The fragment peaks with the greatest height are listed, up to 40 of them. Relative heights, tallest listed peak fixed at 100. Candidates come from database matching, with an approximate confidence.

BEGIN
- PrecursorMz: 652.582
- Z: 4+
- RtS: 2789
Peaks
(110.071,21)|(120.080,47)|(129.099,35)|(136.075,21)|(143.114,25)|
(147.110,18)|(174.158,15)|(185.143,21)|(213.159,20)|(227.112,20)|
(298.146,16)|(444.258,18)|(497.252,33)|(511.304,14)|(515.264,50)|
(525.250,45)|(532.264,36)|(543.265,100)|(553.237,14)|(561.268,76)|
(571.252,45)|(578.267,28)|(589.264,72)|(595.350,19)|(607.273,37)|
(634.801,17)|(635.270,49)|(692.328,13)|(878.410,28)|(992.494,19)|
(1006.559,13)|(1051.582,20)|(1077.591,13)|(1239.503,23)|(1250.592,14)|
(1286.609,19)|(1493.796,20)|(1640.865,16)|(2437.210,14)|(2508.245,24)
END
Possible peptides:
1. VAN[Deamidated]AHGVDTTFTNNLHEELPSLVK, long shot
2. VANAHGVDTTFTNNLHEELPSLVK with an M+1 precursor, long shot
3. VANAHGVDTTFTN[Deamidated]NLHEELPSLVK, long shot
4. VANAHGVDTTFTNN[Deamidated]LHEELPSLVK, long shot
Explained peaks under the best match: 110.071 (Imm-H) | 120.080 (Imm-F) | 1051.582 (y(9)) | 1493.796 (y(13)) | 1640.865 (y(14)) | 2437.210 (y(22)) | 2508.245 (y(23))

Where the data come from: The sample was digested using trypsin.